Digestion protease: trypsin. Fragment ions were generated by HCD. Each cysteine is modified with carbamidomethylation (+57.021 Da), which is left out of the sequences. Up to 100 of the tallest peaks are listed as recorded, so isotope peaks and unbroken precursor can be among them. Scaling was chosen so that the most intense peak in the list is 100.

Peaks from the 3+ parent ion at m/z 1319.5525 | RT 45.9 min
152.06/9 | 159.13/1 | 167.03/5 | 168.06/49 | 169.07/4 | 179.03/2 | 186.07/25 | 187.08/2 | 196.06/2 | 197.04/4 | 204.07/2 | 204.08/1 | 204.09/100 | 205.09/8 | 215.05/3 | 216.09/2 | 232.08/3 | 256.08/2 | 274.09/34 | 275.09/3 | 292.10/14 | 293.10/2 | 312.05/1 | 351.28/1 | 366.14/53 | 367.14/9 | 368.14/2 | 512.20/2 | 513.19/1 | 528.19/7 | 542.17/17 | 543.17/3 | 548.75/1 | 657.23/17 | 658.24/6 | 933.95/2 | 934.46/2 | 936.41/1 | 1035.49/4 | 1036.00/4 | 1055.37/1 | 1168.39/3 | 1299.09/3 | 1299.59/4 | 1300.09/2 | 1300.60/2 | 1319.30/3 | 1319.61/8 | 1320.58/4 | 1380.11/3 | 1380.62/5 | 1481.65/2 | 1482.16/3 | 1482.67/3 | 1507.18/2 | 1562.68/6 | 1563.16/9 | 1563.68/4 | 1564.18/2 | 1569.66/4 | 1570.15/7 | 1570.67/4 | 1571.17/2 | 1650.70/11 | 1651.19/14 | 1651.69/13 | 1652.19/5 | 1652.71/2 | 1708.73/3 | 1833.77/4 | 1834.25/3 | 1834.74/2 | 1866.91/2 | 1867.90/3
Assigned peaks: no assignments
Proposed peptide: unidentified